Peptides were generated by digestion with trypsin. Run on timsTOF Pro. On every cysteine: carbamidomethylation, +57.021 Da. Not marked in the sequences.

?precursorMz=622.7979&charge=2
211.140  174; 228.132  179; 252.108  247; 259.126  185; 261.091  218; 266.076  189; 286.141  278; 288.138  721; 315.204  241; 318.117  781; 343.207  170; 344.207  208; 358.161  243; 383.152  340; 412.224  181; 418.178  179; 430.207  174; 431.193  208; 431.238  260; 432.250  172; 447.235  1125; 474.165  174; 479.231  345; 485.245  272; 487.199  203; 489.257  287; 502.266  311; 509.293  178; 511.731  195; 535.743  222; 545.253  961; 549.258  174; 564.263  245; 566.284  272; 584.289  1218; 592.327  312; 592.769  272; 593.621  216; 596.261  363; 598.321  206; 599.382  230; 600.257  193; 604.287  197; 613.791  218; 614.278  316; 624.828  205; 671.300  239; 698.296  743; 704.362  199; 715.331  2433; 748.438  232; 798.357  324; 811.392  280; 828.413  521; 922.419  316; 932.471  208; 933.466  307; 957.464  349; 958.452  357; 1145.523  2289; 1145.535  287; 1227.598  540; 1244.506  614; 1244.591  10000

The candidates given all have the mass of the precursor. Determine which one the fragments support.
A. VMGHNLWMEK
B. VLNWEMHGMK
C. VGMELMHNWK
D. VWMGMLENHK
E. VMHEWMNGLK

C = VGMELMHNWK. Ion matches (b and y): 4 for A, 1 for B, 9 for C, 2 for D and 1 for E.

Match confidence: near certain, 99%
Explained peaks: y3+ at 447.235, y4+ at 584.289, y5+ at 715.331, y6+ at 828.413, y7+ at 957.464, y7++ at 479.231, y9+ at 1145.523, b3+ at 288.138, b7+ at 798.357, y3-NH3+ at 430.207, y4-H2O+ at 566.284, y5-NH3+ at 698.296, y6-NH3+ at 811.392, y8-H2O++ at 535.743, y9-H2O++ at 564.263, precursor-H2O++ at 613.791, precursor-NH3++ at 614.278, precursor+ at 1244.591, int GMEL at 431.193